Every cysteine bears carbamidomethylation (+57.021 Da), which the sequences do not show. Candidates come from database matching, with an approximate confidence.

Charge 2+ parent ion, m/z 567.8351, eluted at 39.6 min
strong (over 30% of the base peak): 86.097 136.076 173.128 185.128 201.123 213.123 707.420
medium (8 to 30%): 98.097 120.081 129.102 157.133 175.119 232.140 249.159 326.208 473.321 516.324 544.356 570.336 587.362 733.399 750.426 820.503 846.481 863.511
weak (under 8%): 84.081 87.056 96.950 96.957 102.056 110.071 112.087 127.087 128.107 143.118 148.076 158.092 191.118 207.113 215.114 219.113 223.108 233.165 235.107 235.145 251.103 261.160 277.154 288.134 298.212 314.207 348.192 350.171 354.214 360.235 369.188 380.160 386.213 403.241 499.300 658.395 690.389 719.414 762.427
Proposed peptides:
  NSIIYALKGR | weak
  NSILYALKGR | weak
Observed mass: 1133.656 Da
Peak annotations (first sequence): immonium K-NH3 (84.081); immonium L/I (86.097); a1 (87.056); immonium R-NH3 (112.087); immonium Y (136.076); y1-NH3 (158.092); y1 (175.119); y2-NH3 (215.114); y2 (232.140); internal SII (314.207); internal IYA (348.192); y6++ (354.214); y3 (360.235); y4 (473.321); y5 (544.356); y6-NH3 (690.389); y6 (707.420); y7 (820.503)

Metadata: Proteolytic enzyme: trypsin. Ions fragmented via HCD.